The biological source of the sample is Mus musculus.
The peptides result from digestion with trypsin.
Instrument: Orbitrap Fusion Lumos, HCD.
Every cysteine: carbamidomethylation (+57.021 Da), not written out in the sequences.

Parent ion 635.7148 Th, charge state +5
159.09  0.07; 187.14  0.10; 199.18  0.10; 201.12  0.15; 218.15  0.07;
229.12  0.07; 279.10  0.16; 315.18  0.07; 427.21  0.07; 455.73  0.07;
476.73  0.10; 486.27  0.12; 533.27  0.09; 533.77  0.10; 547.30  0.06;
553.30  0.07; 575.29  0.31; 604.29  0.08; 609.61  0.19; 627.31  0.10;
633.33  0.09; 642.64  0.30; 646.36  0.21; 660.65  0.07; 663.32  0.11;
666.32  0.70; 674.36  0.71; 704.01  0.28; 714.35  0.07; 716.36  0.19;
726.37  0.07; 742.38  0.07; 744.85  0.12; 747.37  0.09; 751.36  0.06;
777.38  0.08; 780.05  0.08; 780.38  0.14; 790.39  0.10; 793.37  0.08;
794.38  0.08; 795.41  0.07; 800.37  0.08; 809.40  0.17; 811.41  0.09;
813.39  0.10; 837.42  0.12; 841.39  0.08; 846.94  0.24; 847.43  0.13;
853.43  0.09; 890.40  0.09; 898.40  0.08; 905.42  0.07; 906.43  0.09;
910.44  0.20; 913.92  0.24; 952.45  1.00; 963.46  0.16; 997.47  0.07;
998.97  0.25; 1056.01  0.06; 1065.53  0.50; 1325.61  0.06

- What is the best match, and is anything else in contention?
  1) SARPYVYDLIAVSNHYGAMGVGHYTAYAK (0.99)

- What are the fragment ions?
  y2-NH3 201.12
y2 218.15
int(DL) 229.12
int(YD) 279.10
b3 315.18
y7++ 427.21
y8++ 455.73
b8++ 476.73
b9++ 533.27
y10++ 533.77
a5 547.30
y5 553.30
b5 575.29
y17+++ 609.61
y18+++ 642.64
a6 646.36
y13++ 663.32
y19+++ 666.32
b6 674.36
y20+++ 704.01
y6 716.36
y14++ 744.85
y22+++ 780.05
y22+++ isotope 780.38
y15++ 813.39
b7 837.42
y7 853.43
y8 910.44
y17++ 913.92
b8 952.45
y18++ 963.46
y19++ 998.97
b9 1065.53
y13 1325.61